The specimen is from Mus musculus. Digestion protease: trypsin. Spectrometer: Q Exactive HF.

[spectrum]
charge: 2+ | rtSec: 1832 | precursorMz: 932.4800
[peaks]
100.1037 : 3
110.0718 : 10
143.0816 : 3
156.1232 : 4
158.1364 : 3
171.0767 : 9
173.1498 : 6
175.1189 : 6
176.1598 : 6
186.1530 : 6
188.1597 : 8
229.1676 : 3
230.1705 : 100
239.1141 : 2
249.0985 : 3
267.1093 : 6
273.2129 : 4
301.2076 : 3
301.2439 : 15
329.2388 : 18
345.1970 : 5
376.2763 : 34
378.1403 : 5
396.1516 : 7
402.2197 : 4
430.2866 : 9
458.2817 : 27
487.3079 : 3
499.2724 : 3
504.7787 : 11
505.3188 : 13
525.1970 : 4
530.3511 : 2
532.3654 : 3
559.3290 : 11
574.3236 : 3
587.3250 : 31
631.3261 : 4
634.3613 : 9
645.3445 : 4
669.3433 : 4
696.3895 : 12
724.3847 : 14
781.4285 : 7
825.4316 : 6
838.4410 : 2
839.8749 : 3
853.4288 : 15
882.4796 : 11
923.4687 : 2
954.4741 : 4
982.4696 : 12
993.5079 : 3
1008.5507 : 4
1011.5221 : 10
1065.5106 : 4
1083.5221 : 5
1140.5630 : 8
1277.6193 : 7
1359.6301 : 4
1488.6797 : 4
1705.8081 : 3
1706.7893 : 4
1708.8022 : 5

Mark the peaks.
110.0718 -> imm H; 230.1705 -> intact tag; 239.1141 -> EH-CO internal; 249.0985 -> EH-H2O internal; 267.1093 -> EH internal; 301.2439 -> a1; 329.2388 -> b1; 376.2763 -> y1; 378.1403 -> EEH-H2O internal; 396.1516 -> EEH internal; 430.2866 -> a2; 458.2817 -> b2; 487.3079 -> y2-H2O; 505.3188 -> y2; 525.1970 -> EEHE internal; 559.3290 -> a3; 587.3250 -> b3; 634.3613 -> y3; 696.3895 -> a4; 724.3847 -> b4; 781.4285 -> y4; 825.4316 -> a5; 853.4288 -> b5; 882.4796 -> y5; 923.4687 -> p-H2O(2+); 954.4741 -> a6; 982.4696 -> b6; 993.5079 -> y6-H2O; 1011.5221 -> y6; 1065.5106 -> b7-H2O; 1083.5221 -> b7; 1140.5630 -> y7; 1277.6193 -> y8; 1359.6301 -> b9; 1488.6797 -> b10

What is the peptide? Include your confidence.
1. [TMT6plex]-VEEHEETFEEK[TMT6plex] (0.99)

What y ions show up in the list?
y1, y2, y3, y4, y5, y6, y7 and y8.

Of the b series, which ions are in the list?
b1, b2, b3, b4, b5, b6, b7, b9 and b10.

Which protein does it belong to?
Neurofilament medium polypeptide (Nefm, P08553), residues 815 to 825.

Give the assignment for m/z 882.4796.
That's y5 at m/z 882.4796, in other words the last 5 residues (TFEEK), charge 1+.